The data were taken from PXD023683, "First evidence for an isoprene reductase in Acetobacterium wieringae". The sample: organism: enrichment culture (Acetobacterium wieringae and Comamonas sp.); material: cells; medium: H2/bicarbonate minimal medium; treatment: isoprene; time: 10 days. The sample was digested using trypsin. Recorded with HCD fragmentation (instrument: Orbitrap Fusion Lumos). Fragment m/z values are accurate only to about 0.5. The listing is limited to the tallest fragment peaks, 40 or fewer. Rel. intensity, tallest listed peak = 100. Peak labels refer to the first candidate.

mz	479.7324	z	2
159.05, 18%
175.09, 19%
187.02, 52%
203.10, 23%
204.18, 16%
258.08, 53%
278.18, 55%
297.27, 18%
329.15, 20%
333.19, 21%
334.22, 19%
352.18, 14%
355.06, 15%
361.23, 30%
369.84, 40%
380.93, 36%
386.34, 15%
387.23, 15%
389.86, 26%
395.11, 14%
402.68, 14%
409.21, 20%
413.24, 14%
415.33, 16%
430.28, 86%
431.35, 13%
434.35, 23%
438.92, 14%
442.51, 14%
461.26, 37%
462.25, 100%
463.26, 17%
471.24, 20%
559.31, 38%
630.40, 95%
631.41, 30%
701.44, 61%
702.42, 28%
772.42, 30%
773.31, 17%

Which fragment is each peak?
y1 at 175.09, y3 at 333.19, y4 at 430.28, y5 at 559.31, y6 at 630.40, y7 at 701.44, y8 at 772.42, b2 at 187.02, b3 at 258.08, b4 at 329.15, a2 at 159.05, y4-NH3 or y9-H2O²⁺ at 413.24, y4+i at 431.35, y6+i at 631.41, y7+i at 702.42, y8+i at 773.31

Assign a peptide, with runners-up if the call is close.
DAAAAEPASR, almost certain

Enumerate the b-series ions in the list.
b2, b3 and b4.

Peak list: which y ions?
y1, y3, y4, y5, y6, y7 and y8.